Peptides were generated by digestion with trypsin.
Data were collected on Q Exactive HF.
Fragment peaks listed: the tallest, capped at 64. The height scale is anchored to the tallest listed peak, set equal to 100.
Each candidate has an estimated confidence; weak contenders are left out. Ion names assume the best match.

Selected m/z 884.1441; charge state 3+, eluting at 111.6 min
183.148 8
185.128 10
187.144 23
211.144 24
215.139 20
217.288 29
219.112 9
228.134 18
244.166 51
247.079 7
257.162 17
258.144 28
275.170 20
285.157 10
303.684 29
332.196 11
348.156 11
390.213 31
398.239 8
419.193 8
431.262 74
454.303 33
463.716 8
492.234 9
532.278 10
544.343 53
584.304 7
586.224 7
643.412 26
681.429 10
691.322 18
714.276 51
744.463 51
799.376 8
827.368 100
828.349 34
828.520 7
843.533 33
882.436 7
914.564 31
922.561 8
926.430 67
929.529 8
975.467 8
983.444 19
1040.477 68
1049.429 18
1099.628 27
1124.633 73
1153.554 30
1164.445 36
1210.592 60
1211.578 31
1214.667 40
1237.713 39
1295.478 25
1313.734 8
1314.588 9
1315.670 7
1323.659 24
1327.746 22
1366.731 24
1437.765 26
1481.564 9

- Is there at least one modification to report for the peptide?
  No, none to report.

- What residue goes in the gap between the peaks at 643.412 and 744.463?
  Observed difference: 101.051. Matching residue: threonine (T). Residue mass: 101.048.

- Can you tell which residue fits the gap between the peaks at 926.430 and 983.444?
  The step is 57.014; glycine (G) has residue mass 57.021 and matches it.

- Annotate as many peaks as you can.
  - 275.17: y2 +QK
- 431.26: y4 +GV
- 544.34: y5 +I
- 643.41: y6 +V
- 744.46: y7 +T
- 843.53: y8 +V
- 914.56: y9 +A
- 1099.63: y11 +GQ
- 1214.67: y12 +D
- 1327.75: y13 +L
- 586.22: b5
- 714.28: b7 +GA
- 827.37: b8 +I
- 926.43: b9 +V
- 463.72: b9++
- 983.44: b10 +G
- 492.23: b10++
- 1040.48: b11 +G
- 1153.55: b12 +I
- 1210.59: b13 +G
- 1323.66: b14 +L
- 257.16: y2-H2O
- 258.14: y2-NH3
- 799.38: a8
- 185.13: internal AI
- 219.11: internal FA
- 228.13: internal VQ
- 285.16: internal GVQ
- 398.24: internal IGVQ

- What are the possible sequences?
  HFADDGAIVGGIGLLDGQAVTVIGVQK
Reliability: 99%